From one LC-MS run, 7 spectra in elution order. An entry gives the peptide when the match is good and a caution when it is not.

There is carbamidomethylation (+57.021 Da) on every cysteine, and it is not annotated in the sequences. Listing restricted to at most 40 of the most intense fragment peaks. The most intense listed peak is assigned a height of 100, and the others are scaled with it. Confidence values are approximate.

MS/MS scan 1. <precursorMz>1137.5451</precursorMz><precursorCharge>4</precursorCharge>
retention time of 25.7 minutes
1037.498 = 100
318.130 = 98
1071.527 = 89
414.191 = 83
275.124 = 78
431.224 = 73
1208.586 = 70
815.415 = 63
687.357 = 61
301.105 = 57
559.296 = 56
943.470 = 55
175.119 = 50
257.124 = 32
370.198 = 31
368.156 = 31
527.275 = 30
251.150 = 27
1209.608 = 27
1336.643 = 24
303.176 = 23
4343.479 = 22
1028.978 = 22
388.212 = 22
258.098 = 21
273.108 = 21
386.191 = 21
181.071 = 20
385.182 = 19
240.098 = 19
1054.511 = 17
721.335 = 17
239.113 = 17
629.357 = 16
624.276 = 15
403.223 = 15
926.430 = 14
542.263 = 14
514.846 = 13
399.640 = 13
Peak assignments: none made
Proposed peptides: no confident match
Measured neutral mass: 4546.151 Da

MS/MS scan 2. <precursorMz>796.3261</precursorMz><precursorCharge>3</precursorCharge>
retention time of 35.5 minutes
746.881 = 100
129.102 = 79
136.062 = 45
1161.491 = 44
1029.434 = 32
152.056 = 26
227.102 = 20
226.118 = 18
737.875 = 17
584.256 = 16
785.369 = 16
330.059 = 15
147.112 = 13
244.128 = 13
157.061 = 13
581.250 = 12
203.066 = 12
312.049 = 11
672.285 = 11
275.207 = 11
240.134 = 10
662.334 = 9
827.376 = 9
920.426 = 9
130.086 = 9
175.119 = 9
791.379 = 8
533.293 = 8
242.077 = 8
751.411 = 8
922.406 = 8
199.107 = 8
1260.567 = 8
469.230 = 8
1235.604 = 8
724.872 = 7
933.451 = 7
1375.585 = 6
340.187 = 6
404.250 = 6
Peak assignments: y1-H2O 129.102; y1-NH3 130.086; y1 147.112; b2 203.066; y2 275.207; int(PEI) 340.187; y3 404.250; int(PEIE) 469.230; y4 533.293; y10-H3PO4++ 581.250; b11-H2O++ 584.256; y5 662.334; b6 672.285; b7 785.369; y6 791.379; y7 920.426; y16-H3PO4++ 922.406; b9 1029.434; y10-H3PO4 1161.491; y11-H3PO4 1260.567; y12-H3PO4 1375.585
Proposed peptides: {"SDDKPEIEDVGS[Phospho]DEEEEEKK": "near certain"}
Elemental formula: C93H148N23O48P; Mass error: -0.8 ppm; Protein: Heat shock protein HSP 90-alpha (Hsp90aa1, P07901); Protein positions: 252-271; Measured neutral mass: 2385.956 Da

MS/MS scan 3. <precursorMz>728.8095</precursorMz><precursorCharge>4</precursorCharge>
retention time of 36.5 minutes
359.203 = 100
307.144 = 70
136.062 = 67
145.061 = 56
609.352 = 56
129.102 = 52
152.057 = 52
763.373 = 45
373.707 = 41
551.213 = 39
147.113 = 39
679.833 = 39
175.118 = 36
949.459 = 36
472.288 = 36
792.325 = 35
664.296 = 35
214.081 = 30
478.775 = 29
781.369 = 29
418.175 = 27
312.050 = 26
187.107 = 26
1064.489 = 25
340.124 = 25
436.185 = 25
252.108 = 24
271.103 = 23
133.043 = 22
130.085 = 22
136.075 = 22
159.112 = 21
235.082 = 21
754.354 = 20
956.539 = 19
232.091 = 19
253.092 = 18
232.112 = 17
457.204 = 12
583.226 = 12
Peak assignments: y1-H2O 129.102; y1-NH3 130.085; imm C(cam) 133.043; imm Y 136.075; y1 147.113; b2-NH3 235.082; b2 252.108; y2 307.144; int(HN[Deamidated]S) 340.124; y3-H2O 418.175; y3 436.185; y4 551.213; y5 664.296; y6 763.373; y8 949.459; y9 1064.489
Proposed peptides: {"NHRESNSNQCVY[Phospho]AAHN[Deamidated]SVVIDECK": "toss-up", "NHRESNS[Phospho]NQCVYAAHNSVVIDECK with an M+1 precursor": "long shot", "NHRES[Phospho]NSNQCVYAAHNSVVIDECK with an M+1 precursor": "long shot"}
Measured neutral mass: 2911.209 Da

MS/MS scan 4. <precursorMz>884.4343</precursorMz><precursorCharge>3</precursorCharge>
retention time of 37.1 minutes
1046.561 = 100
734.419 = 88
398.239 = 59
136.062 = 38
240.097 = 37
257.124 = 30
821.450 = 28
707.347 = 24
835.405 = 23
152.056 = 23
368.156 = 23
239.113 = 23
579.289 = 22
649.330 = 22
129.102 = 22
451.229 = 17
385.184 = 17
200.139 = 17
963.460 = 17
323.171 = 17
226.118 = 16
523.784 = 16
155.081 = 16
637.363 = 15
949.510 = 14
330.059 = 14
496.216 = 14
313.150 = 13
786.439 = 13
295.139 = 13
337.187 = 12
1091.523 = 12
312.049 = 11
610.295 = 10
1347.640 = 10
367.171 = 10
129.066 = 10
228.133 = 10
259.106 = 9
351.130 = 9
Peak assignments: none made
Proposed peptides: unidentified
Measured neutral mass: 2650.281 Da

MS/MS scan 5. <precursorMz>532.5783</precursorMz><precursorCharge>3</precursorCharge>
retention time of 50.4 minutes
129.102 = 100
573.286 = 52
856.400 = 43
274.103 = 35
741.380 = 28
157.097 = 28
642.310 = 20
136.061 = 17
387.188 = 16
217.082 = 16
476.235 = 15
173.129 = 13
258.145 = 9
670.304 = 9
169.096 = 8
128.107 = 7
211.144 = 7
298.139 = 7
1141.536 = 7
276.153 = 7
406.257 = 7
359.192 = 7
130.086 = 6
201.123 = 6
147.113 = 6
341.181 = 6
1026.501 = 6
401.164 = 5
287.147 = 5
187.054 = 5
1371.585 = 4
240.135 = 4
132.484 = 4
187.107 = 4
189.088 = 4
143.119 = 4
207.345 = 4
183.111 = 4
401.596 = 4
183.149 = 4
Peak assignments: a2 129.102; y1-NH3 130.086; y1 147.113; b2 157.097; int(PA) 169.096; int(VT-CO) 173.129; int(VT-H2O) 183.111; int(VT) 201.123; y2-H2O 258.145; y2 276.153; y5++ 287.147; int(PAE) 298.139; y3-H2O 387.188; y4 476.235; y5 573.286; y6-H3PO4 642.310; y7-H3PO4 741.380; y8-H3PO4 856.400; y10-H3PO4 1026.501
Proposed peptides: {"GVVTNGLDVS[Phospho]PAEEK with an M+1 precursor": "likely"}
Measured neutral mass: 1594.713 Da (M+1 peak)

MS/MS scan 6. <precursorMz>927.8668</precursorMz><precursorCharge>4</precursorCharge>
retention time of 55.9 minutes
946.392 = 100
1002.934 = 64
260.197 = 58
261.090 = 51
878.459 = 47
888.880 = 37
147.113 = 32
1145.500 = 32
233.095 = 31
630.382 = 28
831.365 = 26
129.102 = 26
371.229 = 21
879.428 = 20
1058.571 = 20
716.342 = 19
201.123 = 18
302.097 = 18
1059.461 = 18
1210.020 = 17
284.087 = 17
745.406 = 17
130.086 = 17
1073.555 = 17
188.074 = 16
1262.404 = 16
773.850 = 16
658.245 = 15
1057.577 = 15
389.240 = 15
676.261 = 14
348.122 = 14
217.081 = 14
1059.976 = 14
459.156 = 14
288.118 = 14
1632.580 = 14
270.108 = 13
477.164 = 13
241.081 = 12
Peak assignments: y1-H2O 129.102; y1-NH3 130.086; y1 147.113; y2 260.197; int(SAE-H2O) 270.108; int(SAE) 288.118; int(ADD) 302.097; y3-H2O 371.229; y3 389.240; y5 630.382; y12++ 716.342; y6 745.406; y13++ 773.850; y14++ 831.365; y15++ 888.880; y16++ 946.392; y17++ 1002.934; y9 1073.555; y20++ 1145.500; y21++ 1210.020
Proposed peptides: {"M[Oxidation]ES[Phospho]EAGADDSAEEGDLLDDDDNEDRGDDQLELK with an M+1 precursor": "toss-up", "M[Oxidation]ESEAGADDS[Phospho]AEEGDLLDDDDNEDRGDDQLELK with an M+1 precursor": "long shot"}
Protein: Heterogeneous nuclear ribonucleoproteins C1/C2 (Hnrnpc, Q9Z204); Protein positions: 259-291; Measured neutral mass: 3707.438 Da (M+1 peak)

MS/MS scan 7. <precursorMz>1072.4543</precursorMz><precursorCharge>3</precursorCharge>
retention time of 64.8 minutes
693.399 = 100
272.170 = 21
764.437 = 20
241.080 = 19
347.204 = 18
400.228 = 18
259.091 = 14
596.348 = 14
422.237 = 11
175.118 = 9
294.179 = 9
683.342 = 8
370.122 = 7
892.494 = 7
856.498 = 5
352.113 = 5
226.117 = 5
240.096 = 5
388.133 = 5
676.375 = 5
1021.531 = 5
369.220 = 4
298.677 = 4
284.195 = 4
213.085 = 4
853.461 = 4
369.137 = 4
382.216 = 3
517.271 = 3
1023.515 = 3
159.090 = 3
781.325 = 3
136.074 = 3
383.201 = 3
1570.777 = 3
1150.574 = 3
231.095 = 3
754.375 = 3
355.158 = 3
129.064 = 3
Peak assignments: imm Y 136.074; y1 175.118; int(QP) 226.117; int(EE-CO) 231.095; int(EE-H2O) 241.080; int(EE) 259.091; y2 272.170; b3 284.195; int(PPV) 294.179; y5++ 298.677; y6++ 347.204; int(EEE-H2O) 370.122; y3-H2O 382.216; y3-NH3 383.201; int(EEE) 388.133; y3 400.228; int(PPVQ) 422.237; y5 596.348; y6-NH3 676.375; y6 693.399; y7 764.437; y8 892.494; y9 1021.531; y10 1150.574
Proposed peptides: {"IGLLGEYGGDS[Phospho]DYEEEEEEEQAPPVQPR": "likely", "IGLLGEY[Phospho]GGDSDYEEEEEEEQAPPVQPR": "long shot", "IGLLGEYGGDSDY[Phospho]EEEEEEEQAPPVQPR": "long shot"}
Protein: RNA binding motif protein 6 (Rbm6, S4R1W5); Protein positions: 899-926; Measured neutral mass: 3214.341 Da

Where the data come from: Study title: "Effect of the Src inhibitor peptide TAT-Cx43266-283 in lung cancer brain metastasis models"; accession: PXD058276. The specimen is from Mus musculus. Lysis in 8 M urea/HEPES with phosphatase inhibitors, reduction with DTT, alkylation with iodoacetamide, immobilized trypsin digestion, AssayMAP Bravo desalting and TiO2 phosphopeptide enrichment; LC-MS/MS on a Q Exactive. The sample: extract: phosphopeptides (titanium dioxide enrichment). Protease for the digest: trypsin. Recorded on Q Exactive.